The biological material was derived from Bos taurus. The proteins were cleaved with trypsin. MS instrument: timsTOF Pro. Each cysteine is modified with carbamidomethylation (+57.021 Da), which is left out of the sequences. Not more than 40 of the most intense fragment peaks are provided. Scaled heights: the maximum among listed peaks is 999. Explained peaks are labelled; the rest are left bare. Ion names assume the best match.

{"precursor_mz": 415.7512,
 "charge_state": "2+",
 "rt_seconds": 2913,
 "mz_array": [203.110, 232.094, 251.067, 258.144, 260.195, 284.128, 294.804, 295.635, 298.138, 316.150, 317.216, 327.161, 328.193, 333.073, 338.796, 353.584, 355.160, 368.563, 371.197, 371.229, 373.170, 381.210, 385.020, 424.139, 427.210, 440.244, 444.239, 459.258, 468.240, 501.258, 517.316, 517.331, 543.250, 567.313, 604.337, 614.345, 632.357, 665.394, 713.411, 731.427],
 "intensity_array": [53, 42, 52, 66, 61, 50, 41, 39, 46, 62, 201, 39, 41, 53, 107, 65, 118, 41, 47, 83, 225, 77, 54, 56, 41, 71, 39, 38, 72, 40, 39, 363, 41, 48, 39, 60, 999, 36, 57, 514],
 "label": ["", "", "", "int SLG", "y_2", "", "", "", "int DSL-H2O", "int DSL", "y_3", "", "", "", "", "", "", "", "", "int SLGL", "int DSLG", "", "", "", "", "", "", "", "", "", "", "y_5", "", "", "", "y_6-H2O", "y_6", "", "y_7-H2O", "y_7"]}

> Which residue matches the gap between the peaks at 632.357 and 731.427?
With a residue mass of 99.068, valine (V) matches the gap of 99.070.

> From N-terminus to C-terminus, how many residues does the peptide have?
It has 8 residues.

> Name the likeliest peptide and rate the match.
#1 VVDSLGLK (99%)

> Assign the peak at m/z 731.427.
m/z 731.427 = y_7; the last 7 residues (VDSLGLK), charge 1+.

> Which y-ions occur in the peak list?
y2, y3, y5, y6 and y7.